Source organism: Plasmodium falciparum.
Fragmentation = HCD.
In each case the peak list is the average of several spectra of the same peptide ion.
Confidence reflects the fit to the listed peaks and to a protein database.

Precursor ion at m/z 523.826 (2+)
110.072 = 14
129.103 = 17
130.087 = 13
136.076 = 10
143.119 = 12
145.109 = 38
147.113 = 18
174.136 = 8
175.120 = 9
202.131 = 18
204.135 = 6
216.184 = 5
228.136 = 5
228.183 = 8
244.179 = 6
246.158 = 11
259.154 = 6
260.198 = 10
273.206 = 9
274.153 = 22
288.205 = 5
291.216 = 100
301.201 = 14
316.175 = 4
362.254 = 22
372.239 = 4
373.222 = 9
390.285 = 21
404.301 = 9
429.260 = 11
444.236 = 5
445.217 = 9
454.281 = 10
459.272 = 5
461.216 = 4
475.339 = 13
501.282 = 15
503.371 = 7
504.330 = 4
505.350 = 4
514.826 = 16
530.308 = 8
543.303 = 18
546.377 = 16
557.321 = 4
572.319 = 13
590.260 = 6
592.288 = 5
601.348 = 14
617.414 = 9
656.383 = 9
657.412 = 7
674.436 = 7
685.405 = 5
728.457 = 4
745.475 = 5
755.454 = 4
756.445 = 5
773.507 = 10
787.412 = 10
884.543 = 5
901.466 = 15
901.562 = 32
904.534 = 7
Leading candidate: (+144.10)-EVQALAK(+144.10), near certain
Modifications: an iTRAQ 4-plex tag on the N-terminus and an iTRAQ 4-plex tag on K7; Monoisotopic mass: 1045.6375 Da; Intensity explained: 43%; Order taken from the database: none
Marked peaks:
m/z 291.216: y1 +K(+144.10)
m/z 362.254: y2 +A
m/z 475.339: y3 +L
m/z 546.377: y4 +A
m/z 674.436: y5 +Q
m/z 773.507: y6 +V
m/z 274.153: b1 +(+144.10)-E
m/z 373.222: b2 +V
m/z 501.282: b3 +Q
m/z 572.319: b4 +A
m/z 685.405: b5 +L
m/z 756.445: b6 +A
m/z 273.206: y1-H2O
m/z 657.412: y5-NH3
m/z 246.158: a1
m/z 728.457: a6
m/z 514.826: prec-H2O 2+
m/z 145.109: tag ion